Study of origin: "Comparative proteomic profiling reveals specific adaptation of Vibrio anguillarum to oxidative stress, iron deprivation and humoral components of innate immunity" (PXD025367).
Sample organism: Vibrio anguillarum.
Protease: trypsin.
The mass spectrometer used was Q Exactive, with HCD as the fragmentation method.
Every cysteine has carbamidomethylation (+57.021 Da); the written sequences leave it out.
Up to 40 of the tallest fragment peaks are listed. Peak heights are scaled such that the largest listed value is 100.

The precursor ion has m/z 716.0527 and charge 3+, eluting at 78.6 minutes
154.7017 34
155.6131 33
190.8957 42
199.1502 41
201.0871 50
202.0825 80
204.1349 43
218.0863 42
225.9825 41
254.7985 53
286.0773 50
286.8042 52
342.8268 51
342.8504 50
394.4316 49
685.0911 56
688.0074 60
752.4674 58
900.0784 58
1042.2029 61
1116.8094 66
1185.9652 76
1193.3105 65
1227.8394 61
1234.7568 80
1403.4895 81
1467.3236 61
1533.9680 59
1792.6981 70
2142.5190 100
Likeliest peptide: SNAEALEVIAEAVAAAGYVLGK
Match confidence: 60%
Labelled peaks: y2 = 204.1349 | b2 = 202.0825